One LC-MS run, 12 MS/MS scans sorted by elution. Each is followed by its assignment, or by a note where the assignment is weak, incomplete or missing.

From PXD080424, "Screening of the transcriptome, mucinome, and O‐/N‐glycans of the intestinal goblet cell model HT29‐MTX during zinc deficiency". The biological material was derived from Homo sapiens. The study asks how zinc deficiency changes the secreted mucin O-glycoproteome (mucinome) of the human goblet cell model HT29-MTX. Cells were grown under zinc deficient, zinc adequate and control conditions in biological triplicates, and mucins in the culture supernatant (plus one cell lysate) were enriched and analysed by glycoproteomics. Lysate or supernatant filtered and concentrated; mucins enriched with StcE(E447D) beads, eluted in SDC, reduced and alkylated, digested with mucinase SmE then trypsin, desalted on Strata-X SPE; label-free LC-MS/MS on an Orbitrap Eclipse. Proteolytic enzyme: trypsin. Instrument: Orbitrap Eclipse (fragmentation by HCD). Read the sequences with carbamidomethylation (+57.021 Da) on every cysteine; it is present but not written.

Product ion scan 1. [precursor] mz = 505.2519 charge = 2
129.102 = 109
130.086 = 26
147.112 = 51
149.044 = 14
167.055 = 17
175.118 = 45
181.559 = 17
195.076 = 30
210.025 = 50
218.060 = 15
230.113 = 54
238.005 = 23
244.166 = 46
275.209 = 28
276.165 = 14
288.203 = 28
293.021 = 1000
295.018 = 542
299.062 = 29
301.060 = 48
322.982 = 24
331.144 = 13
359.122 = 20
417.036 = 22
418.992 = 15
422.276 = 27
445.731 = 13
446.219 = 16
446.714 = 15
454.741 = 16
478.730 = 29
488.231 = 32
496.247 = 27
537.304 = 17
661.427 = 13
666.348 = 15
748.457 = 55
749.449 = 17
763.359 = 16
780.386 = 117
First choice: TQNEDFKK, high, 90%
Elemental formula: C43H68N12O16; Precursor mass error: +1.6 ppm
Labelled peaks: 780.39: y6; 129.10: y1-18; 230.11: b2; 147.11: y1; 275.21: y2; 422.28: y3; 496.25: precursor-18^2; 130.09: y1-17; 537.30: y4; 763.36: y6-17; 446.22: y7-17^2; 666.35: y5

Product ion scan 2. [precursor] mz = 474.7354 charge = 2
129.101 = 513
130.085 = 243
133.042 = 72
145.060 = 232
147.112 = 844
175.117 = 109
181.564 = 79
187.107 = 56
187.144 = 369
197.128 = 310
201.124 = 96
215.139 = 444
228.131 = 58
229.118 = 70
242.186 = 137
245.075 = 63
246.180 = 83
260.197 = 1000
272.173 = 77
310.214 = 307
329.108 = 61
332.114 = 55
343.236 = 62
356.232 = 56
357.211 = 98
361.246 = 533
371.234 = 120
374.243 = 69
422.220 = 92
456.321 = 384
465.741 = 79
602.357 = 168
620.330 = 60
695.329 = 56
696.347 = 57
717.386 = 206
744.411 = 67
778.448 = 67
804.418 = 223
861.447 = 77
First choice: SGSDEVQVK, very high, 99%
Elemental formula: C38H65N11O17; Precursor mass error: +0.3 ppm
Labelled peaks: 147.11: y1; 130.09: y1-17; 145.06: b2; 804.42: y7; 717.39: y6; 602.36: y5; 357.21: y3-17; 422.22: y8-18^2; 246.18: y2; 465.74: precursor-18^2; 861.45: y8; 374.24: y3; 329.11: b4-18; 356.23: y3-18; 332.11: int SDE

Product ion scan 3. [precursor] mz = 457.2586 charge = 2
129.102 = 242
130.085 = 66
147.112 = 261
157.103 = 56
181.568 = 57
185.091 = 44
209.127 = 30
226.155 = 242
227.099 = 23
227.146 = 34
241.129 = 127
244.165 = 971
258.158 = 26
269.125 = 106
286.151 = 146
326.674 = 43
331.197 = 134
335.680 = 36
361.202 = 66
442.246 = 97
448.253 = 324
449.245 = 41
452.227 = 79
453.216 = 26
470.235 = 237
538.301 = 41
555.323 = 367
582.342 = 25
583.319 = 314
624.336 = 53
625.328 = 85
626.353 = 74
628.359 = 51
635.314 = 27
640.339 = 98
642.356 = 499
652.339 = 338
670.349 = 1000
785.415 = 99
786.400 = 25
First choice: REPSLSPK, very high, 99%
Elemental formula: C39H68N12O13; Precursor mass error: -0.3 ppm
Labelled peaks: 670.35: b6; 244.17: y2; 642.36: a6; 555.32: a5; 652.34: b6-18; 448.25: precursor-18^2; 583.32: b5; 147.11: y1; 226.16: y2-18; 129.10: y1-18; 470.24: b4; 286.15: b2; 331.20: y3; 269.13: b2-17; 452.23: b4-18; 130.09: y1-17; 628.36: y6; 185.09: int PS; 326.67: b6-18^2; 335.68: b6^2; 258.16: a2

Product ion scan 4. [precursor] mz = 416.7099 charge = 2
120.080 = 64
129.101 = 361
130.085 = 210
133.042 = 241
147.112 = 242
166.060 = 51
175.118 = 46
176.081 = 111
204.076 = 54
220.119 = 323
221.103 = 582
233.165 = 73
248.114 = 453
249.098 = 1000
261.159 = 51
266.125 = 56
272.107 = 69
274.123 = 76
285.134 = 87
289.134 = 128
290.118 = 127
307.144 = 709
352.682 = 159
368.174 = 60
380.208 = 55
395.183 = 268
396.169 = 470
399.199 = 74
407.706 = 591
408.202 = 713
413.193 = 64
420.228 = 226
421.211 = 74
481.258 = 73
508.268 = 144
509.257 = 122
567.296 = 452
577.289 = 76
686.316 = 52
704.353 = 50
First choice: GAHFLCK, low, 50% or GAHFCLK, very low, 25%
Two adjacent residues could be the other way round.
Labelled peaks for the leading candidate: 408.20: precursor-17^2; 307.14: y2; 407.71: precursor-18^2; 248.11: b3-18; 567.30: y4; 129.10: y1-18; 395.18: b4-18; 147.11: y1; 133.04: imm. C(cam); 420.23: y3; 130.09: y1-17; 352.68: y5^2; 508.27: b5-18; 289.13: y2-18; 290.12: y2-17; 285.13: int HF; 274.12: int LC; 233.17: int FL-28; 413.19: b4; 120.08: imm. F; 266.13: b3; 261.16: int FL; 704.35: y5

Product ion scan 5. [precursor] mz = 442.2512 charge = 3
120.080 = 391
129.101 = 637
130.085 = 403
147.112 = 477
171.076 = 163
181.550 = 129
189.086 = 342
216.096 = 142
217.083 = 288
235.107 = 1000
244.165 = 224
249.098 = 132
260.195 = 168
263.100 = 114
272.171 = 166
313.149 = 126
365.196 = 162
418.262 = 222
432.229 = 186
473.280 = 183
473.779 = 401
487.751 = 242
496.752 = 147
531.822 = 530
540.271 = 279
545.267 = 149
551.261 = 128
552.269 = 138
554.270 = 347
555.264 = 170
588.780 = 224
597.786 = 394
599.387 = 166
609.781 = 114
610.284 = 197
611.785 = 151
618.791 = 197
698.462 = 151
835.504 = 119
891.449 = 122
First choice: DFVQHVLKNPK, very high, 99%
Elemental formula: C61H97N17O16; Precursor mass error: +1.4 ppm
Labelled peaks: 235.11: a2; 129.10: y1-18; 531.82: y9^2; 147.11: y1; 130.09: y1-17; 473.78: y8-17^2; 120.08: imm. F; 244.17: y2; 418.26: y7^2; 599.39: y5; 698.46: y6; 835.50: y7; 263.10: b2

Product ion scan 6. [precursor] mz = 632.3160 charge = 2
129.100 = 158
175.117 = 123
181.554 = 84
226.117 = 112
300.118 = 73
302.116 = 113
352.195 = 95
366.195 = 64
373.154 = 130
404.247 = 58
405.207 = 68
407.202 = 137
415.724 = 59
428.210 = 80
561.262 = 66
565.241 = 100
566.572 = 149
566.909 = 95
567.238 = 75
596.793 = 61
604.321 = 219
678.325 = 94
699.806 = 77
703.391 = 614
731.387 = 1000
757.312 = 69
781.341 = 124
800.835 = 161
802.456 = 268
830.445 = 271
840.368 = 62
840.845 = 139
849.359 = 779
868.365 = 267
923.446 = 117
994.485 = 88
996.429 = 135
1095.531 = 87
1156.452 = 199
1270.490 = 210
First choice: APTAGFEADVGTK, high, 90%
Elemental formula: C55H86N14O20; Precursor mass error: +2.5 ppm
Labelled peaks: 129.10: y1-18; 923.45: y9; 994.49: y10; 1095.53: y11; 596.79: y12^2; 404.25: y4

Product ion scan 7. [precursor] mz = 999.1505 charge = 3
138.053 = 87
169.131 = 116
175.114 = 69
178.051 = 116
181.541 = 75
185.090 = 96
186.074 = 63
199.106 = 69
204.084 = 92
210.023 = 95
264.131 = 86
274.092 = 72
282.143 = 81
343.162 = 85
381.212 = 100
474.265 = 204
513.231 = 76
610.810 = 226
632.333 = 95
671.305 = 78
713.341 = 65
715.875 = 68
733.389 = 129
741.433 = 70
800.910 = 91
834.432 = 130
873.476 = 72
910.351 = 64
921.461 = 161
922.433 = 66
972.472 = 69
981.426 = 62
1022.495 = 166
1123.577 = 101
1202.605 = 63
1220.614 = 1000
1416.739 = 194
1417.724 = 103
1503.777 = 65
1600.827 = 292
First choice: TTSASTASTTSGPGSTPSPVPTTSTTSAPTTR, high, 90%
Elemental formula: C121H203N35O53; Precursor mass error: +1.0 ppm
Labelled peaks: 1220.61: y12; 1600.83: y16; 610.81: y12^2; 474.27: y4; 1416.74: y14; 1022.50: y10; 921.46: y9; 834.43: y8; 733.39: y7; 1123.58: y11; 381.21: int PSPV; 185.09: b2-18; 632.33: y6; 800.91: y16^2; 343.16: b4-18; 282.14: int PSP; 199.11: int TP; 1503.78: y15; 1202.61: y12-18

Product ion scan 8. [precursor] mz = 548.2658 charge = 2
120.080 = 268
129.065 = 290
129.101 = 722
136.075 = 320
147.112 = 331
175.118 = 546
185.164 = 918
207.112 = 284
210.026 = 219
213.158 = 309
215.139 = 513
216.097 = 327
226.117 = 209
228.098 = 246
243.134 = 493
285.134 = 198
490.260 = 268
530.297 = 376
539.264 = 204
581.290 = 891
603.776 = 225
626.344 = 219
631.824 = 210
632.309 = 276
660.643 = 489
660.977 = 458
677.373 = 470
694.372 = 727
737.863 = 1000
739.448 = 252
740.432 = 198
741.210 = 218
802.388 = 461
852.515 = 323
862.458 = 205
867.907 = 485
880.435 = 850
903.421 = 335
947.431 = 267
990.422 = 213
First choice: TNGEIFQMR, very high, 99%
Elemental formula: C46H74N14O15S; Precursor mass error: -0.8 ppm
Labelled peaks: 581.29: y4; 880.44: y7; 694.37: y5; 175.12: y1; 216.10: b2; 120.08: imm. F; 539.26: precursor-18^2

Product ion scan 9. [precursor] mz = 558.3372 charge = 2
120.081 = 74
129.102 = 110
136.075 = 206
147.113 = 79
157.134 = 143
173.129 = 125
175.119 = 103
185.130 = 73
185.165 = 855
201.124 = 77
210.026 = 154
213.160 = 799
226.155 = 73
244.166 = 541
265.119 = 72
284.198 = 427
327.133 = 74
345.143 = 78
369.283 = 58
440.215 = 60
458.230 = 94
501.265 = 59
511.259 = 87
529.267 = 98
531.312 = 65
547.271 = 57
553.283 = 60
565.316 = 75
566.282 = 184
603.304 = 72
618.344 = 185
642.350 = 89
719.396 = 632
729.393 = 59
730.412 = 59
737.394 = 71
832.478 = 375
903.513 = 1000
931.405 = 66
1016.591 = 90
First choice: VLAITSSSIPK, very high, 99%
Elemental formula: C50H90N12O16; Precursor mass error: +0.1 ppm
Labelled peaks: 903.51: y9; 185.17: a2; 213.16: b2; 719.40: y7; 244.17: y2; 284.20: b3; 832.48: y8; 618.34: y6; 157.13: int LA-28; 173.13: int SI-28; 129.10: y1-18; 1016.59: y10; 147.11: y1; 201.12: int SI; 185.13: int LA; 226.16: y2-18; 531.31: y5

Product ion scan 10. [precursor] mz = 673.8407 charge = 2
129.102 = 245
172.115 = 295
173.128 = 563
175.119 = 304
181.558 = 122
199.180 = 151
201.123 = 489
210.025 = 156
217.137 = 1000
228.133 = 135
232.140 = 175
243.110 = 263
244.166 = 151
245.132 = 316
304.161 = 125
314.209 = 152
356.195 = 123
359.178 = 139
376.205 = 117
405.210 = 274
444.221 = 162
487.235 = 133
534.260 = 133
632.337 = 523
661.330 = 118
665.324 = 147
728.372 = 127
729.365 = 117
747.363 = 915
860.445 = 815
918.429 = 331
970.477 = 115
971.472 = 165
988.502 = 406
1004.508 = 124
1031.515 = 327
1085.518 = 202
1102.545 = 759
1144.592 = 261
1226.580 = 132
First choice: IMNGNLSAEIER, high, 90%
Elemental formula: C55H95N17O20S; Precursor mass error: +0.6 ppm
Labelled peaks: 217.14: a2; 1102.55: y10; 988.50: y9; 245.13: b2; 175.12: y1; 1085.52: y10-17; 971.47: y9-17; 665.32: precursor-17^2; 359.18: b3; 304.16: y2
Probably mixed in: TVIIEQSWGSPK/2 at m/z 672.86, with 201.12: b2; 244.17: y2; 314.21: b3; 661.33: y6; 918.43: y8; 1031.52: y9; 1144.59: y10

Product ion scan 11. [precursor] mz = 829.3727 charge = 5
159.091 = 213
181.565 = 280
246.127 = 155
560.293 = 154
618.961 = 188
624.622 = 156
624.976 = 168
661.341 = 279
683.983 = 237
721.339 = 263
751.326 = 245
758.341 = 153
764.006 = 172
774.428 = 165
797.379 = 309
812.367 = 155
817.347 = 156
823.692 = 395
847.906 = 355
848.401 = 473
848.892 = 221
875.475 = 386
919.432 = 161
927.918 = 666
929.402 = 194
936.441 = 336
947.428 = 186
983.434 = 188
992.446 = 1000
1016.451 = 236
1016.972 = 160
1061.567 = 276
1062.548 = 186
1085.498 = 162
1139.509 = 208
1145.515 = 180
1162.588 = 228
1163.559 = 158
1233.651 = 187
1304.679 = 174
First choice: CLGPHGEPVKVGHTVGMDCQECTCEAATWTLTCRPK, high, 90%
Elemental formula: C171H272N52O56S6; Precursor mass error: -2.1 ppm
Labelled peaks: 992.45: y16^2; 927.92: y15^2; 848.40: y14^2 isotope; 875.48: y7; 847.91: y14^2; 936.44: b18^2; 797.38: y13^2; 661.34: y5; 1061.57: y8; 751.33: b7; 1016.45: b19^2; 1162.59: y9; 159.09: imm. W; 983.43: y16-18^2; 1233.65: y10; 947.43: b9; 1304.68: y11; 774.43: y6; 624.62: b18^3; 246.13: a2; 560.29: y4

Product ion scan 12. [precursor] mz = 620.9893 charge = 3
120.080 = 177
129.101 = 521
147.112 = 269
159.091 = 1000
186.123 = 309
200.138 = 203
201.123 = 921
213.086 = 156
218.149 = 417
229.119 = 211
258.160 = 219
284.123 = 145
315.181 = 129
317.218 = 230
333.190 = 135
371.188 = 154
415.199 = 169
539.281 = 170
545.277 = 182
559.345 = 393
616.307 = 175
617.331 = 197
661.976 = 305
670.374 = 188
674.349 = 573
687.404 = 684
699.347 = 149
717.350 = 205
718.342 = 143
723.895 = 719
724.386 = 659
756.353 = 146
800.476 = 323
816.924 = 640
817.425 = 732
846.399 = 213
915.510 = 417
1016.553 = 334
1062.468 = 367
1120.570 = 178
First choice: DLWVNIDQMEKDKVK, high, 90%
Elemental formula: C82H133N21O26S; Precursor mass error: +0.5 ppm
Labelled peaks: 159.09: imm. W; 201.12: a2; 817.43: y13^2 isotope; 723.90: y12^2; 816.92: y13^2; 674.35: y11^2; 129.10: y1-18; 147.11: y1; 229.12: b2; 617.33: y10^2; 1120.57: y9; 415.20: b3
Probably mixed in: GKFPDATETDLQELVAK/3 at m/z 621.32, with 186.12: b2; 218.15: y2; 317.22: y3; 545.28: b5; 559.35: y5; 616.31: b6; 687.40: y6; 846.40: b8